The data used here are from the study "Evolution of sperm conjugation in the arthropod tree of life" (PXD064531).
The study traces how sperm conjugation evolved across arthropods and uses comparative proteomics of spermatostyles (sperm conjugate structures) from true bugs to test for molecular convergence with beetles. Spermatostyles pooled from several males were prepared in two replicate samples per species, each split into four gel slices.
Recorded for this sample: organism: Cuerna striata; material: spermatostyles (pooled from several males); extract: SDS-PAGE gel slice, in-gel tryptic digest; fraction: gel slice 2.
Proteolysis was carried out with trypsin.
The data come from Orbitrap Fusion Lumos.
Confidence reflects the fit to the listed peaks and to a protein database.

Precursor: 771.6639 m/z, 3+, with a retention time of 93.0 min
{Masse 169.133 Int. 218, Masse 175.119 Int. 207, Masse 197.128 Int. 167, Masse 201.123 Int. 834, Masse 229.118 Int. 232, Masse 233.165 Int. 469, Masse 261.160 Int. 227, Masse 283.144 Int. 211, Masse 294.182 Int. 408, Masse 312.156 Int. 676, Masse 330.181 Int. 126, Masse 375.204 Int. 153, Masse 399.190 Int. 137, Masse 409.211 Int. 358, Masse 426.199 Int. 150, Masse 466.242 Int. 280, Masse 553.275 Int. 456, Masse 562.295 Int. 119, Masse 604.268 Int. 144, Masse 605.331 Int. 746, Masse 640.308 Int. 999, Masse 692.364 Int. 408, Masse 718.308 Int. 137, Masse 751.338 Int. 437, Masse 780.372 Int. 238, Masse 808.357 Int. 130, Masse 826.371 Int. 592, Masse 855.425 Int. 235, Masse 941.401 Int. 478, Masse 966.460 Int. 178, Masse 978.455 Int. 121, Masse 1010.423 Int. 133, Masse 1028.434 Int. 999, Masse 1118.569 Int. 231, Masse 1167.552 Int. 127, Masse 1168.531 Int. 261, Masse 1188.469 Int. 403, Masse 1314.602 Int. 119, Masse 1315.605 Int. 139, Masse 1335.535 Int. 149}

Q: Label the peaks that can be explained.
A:
175.119	y_1 +R
466.242	y_4 +GSF
553.275	y_5 +S
640.308	y_6 +S
826.371	y_7 +E(+57.02)
941.401	y_8 +D
1028.434	y_9 +S
1188.469	y_10 +C(+57.02)
1335.535	y_11 +F
261.160	b_2 +FI
375.204	b_3 +N
978.455	b_8
808.357	y_7-H2O
1010.423	y_9-H2O
233.165	a_2
169.133	int(PV-CO)
197.128	int(PV)
312.156	int(PVD)
426.199	int(NPVD)

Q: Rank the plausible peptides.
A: FINPVDYEFC(+57.02)SDE(+57.02)SSGSFR, probability 0.90